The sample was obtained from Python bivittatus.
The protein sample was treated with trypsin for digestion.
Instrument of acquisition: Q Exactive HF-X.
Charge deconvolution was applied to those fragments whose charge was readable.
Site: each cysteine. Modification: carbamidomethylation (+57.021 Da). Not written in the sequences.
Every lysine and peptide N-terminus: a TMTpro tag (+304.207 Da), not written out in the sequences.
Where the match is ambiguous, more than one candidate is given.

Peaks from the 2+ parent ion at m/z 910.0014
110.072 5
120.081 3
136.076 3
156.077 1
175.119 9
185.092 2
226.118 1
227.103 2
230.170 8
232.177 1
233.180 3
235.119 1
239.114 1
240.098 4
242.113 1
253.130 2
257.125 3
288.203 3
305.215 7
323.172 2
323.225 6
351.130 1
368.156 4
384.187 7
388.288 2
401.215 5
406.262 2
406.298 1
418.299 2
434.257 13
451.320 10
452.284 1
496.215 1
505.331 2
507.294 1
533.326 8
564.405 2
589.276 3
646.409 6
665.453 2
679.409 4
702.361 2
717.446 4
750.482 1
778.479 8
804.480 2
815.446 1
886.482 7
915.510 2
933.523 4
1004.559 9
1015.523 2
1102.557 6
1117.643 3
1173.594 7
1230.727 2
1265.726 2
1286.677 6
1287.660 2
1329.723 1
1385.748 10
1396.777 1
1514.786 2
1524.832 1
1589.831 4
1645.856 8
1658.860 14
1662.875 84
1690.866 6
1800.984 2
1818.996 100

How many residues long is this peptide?
Residues: 14.

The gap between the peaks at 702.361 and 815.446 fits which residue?
The gap equals 113.085 and corresponds to leucine or isoleucine (L/I), which has a residue mass of 113.084.

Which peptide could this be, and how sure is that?
EVLASEAILGMPER - 0.99

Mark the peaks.
y1+ = 175.119, y3+ = 401.215, y5+ = 589.276, y6+ = 702.361, y7+ = 815.446, y8+ = 886.482, y9+ = 1015.523, y10+ = 1102.557, y11+ = 1173.594, y12+ = 1286.677, y13+ = 1385.748, b1+ = 434.257, b2+ = 533.326, b3+ = 646.409, b4+ = 717.446, b5+ = 804.480, b6+ = 933.523, b7+ = 1004.559, b8+ = 1117.643, b9+ = 1230.727, y3-NH3+ = 384.187, b6-H2O+ = 915.510, a1+ = 406.262, a2+ = 505.331, p+ = 1818.996, tag ion = 305.215

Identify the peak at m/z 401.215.
The annotation at m/z 401.215 is y3+, which stands for the last 3 residues (PER), charge 1+.

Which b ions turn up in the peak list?
b1, b2, b3, b4, b5, b6, b7, b8 and b9.